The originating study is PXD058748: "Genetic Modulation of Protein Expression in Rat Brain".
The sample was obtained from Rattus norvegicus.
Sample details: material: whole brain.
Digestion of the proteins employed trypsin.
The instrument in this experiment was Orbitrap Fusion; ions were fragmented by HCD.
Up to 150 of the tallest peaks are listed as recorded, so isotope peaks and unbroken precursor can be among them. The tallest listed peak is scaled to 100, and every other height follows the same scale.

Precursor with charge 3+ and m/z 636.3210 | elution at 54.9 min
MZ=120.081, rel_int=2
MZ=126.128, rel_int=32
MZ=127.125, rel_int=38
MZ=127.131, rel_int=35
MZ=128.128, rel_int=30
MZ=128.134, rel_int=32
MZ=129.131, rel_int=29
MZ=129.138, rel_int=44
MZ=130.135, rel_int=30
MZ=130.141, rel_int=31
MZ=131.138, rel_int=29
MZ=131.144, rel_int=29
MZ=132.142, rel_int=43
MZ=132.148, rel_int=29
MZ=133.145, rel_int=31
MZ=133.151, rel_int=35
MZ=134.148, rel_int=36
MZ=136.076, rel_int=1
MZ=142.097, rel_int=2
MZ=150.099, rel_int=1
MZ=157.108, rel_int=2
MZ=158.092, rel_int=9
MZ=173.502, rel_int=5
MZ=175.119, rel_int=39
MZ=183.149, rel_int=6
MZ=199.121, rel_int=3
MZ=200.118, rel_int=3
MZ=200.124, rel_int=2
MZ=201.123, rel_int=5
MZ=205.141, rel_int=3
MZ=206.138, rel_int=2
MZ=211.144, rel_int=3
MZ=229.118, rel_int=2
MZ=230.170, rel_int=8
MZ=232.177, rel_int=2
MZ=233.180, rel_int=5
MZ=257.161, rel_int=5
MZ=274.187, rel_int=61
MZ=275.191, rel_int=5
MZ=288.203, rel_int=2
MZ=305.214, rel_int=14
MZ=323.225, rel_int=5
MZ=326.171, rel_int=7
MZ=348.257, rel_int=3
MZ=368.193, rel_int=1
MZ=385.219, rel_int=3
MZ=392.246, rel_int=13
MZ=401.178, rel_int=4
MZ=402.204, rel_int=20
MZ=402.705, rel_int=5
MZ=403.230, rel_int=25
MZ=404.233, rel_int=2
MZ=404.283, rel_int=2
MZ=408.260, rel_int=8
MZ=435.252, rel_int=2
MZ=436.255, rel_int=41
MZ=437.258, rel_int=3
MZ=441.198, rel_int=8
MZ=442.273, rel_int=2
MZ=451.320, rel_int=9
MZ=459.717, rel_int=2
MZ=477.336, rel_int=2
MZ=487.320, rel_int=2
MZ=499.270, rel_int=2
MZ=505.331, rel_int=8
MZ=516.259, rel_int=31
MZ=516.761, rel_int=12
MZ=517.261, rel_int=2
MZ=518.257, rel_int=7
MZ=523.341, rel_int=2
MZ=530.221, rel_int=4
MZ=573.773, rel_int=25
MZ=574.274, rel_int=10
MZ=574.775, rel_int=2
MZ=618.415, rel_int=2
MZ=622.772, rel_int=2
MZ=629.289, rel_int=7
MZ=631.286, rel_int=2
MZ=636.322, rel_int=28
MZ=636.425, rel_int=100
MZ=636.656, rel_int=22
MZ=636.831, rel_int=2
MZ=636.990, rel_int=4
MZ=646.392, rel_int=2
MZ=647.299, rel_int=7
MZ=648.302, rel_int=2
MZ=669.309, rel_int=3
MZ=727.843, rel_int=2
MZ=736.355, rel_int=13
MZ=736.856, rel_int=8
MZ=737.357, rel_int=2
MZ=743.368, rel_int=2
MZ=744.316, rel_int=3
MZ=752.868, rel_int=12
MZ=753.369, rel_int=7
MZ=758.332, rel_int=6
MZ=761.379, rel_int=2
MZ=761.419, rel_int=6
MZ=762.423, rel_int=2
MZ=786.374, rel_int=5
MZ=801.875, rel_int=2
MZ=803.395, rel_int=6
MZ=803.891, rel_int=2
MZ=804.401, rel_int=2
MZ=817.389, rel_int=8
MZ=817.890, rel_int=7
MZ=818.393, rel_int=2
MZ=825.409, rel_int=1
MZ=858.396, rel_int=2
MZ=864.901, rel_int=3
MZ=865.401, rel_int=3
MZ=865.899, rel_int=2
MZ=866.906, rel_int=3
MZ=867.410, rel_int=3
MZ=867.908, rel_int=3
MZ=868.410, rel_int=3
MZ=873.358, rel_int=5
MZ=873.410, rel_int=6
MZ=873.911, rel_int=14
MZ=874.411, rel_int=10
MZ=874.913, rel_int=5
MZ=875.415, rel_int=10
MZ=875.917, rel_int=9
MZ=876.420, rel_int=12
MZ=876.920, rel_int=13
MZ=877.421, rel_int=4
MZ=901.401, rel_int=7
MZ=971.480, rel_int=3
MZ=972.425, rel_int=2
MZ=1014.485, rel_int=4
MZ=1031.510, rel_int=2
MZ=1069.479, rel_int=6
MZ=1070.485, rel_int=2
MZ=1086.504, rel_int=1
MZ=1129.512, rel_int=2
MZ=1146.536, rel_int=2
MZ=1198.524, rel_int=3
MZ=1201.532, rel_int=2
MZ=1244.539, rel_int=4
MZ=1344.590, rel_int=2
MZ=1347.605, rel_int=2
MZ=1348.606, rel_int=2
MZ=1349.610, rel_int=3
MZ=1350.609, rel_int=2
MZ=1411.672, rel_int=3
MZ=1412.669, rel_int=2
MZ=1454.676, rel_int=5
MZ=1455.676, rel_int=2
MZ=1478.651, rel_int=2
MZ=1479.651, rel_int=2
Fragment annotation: 126.13 -> reporter; 127.13 -> reporter; 127.13 -> reporter; 128.13 -> reporter; 128.13 -> reporter; 129.13 -> reporter; 129.14 -> reporter; 130.14 -> reporter; 130.14 -> reporter; 131.14 -> reporter; 131.14 -> reporter; 132.14 -> reporter; 132.15 -> reporter; 133.15 -> reporter; 133.15 -> reporter; 134.15 -> reporter; 157.11 -> y1-H2O; 158.09 -> y1-NH3; 175.12 -> y1; 183.15 -> internal PL-CO; 201.12 -> internal LD-CO; 211.14 -> internal PL; 229.12 -> internal LD; 257.16 -> y2-NH3; 274.19 -> y2; 275.19 -> y2 M+1; 305.21 -> tag ion; 326.17 -> internal PLD; 385.22 -> y3-H2O; 401.18 -> internal DRE; 402.20 -> y6 2+; 402.71 -> y6 2+ M+1; 403.23 -> y3; 404.23 -> y3 M+1; 408.26 -> a1; 436.26 -> b1; 437.26 -> b1 M+1; 441.20 -> internal PLDD; 459.72 -> y7 2+; 516.26 -> y8 2+; 516.76 -> y8 2+ M+1; 517.26 -> y8 2+ M+2; 518.26 -> y4; 530.22 -> internal REDE; 573.77 -> y9 2+; 574.27 -> y9 2+ M+1; 574.78 -> y9 2+ M+2; 622.77 -> y10-NH3 2+; 629.29 -> y5-H2O; 631.29 -> y10 2+; 636.32 -> parent 3+; 636.66 -> parent 3+ M+1; 636.99 -> parent 3+ M+2; 646.39 -> b3; 647.30 -> y5; 648.30 -> y5 M+1; 669.31 -> internal PLDDLD; 727.84 -> y12-NH3 2+; 736.36 -> y12 2+; 736.86 -> y12 2+ M+1; 737.36 -> y12 2+ M+2; 752.87 -> b10 2+; 753.37 -> b10 2+ M+1; 761.42 -> b4; 762.42 -> b4 M+1; 786.37 -> y6-NH3; 803.40 -> y6; 804.40 -> y6 M+1; 817.39 -> b11 2+; 817.89 -> b11 2+ M+1; 818.39 -> b11 2+ M+2; 901.40 -> y7-NH3; 1014.49 -> y8-NH3; 1031.51 -> y8; 1129.51 -> y9-NH3; 1146.54 -> y9; 1244.54 -> y10-NH3; 1454.68 -> y12-NH3; 1455.68 -> y12-NH3 M+1
Likeliest peptide: (+304.21)-MPLDDLDREDEVR - 99%
Elemental formula: C73[13C]7H132N20[15N]2O29S | Monoisotopic mass: 1905.9427 Da | Precursor mass error: -0.8 ppm | Explained intensity: 75% | Cleavages seen: 11 of 12 | Protein match: Nuclear pore complex protein Nup107 (Nup107, P52590) | Position in protein: 334-346 | Species: Rattus norvegicus | Observed mass: 1905.941 Da | Order not shown by the fragments: P2-L3